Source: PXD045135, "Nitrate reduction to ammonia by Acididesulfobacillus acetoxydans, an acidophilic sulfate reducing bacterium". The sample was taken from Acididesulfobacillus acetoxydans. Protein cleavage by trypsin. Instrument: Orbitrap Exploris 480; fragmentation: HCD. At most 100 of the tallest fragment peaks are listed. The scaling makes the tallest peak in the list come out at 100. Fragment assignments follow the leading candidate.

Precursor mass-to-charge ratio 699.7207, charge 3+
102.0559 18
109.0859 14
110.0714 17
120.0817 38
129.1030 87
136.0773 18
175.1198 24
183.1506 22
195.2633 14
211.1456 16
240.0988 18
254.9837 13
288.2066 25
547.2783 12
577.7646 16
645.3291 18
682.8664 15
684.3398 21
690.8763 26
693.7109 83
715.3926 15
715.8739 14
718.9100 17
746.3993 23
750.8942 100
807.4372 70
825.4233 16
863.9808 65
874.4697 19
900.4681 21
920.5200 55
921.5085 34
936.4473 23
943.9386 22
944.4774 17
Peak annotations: 175.1198 [y1] | 645.3291 [y6] | 750.8942 [y14++] | 807.4372 [y15++] | 863.9808 [y16++] | 920.5200 [y17++] | 240.0988 [b2-H2O] | 693.7109 [precursor-H2O+++] | 102.0559 [immonium E]
Top candidate: QEILIALERGELSAQEAAR
Confidence in the match: 0.90
Formula: C89H153N27O31 | Theoretical neutral mass: 2096.1226 Da | Error: +8.4 ppm | Bond coverage: 6 of 18 | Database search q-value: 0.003 | Source protein: DUF2089 domain-containing protein (DEACI_0704, A0A8S0Y1X3) | Protein's organism: Acididesulfobacillus acetoxydans | Observed mass: 2096.140 Da | Residues whose order the peaks leave open: Q1-E2, A6-S13, A14-A18